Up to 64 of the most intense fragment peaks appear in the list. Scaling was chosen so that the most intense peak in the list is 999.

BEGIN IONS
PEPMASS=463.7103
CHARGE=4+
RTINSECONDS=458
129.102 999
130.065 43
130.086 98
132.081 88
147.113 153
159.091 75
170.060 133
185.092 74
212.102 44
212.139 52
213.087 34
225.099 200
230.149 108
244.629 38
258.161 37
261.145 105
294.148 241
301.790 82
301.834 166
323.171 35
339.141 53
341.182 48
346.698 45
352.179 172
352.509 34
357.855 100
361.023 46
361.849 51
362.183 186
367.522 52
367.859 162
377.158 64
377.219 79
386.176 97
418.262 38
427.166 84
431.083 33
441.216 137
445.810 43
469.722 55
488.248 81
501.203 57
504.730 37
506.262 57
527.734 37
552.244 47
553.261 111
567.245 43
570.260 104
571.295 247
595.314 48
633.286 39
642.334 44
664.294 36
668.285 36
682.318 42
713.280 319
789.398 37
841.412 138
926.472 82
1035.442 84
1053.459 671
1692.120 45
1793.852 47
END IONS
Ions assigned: y1 +K = 147.113, y2 +M(ox) = 294.148, y3 +F = 441.216, y4 +E = 570.260, y1-H2O = 129.102, y1-NH3 = 130.086, y2-CH4SO = 230.149, y3-CH4SO = 377.219, y4-CH4SO = 506.262, y4-H2O = 552.244, y8-NH3 = 1035.442, b2-H2O = 213.087, b3-H2O = 341.182, b5-H2O = 553.261, b6-H2O = 668.285, b8-H2O++ = 469.722, b9-H2O = 1053.459, b9-NH3++ = 527.734, internal DNR = 386.176, internal DDNR = 501.203, internal PDDNRD = 713.280
Hits:
1. ETKPDDNRDPNEFM(ox)K | highly likely, 90%
PTMs: oxidation on M14
Elemental formula: C76H118N22O30S
Error: +0.9 ppm
Intensity explained: 52%
Cleavages seen: 4 of 14
From protein: Uncharacterized protein (SMACR_00634, A0A8S8ZTG5)

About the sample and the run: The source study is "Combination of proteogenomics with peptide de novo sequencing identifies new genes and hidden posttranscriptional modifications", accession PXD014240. organism=Sordaria macrospora. Sample details: strain: R19027 (wild type); genotype: wild type; genome: PRJNA391581; material: mycelium; time: 7 days; medium: BMM liquid medium; method: trypsin digestion, pH 8. Proteins were proteolysed with trypsin.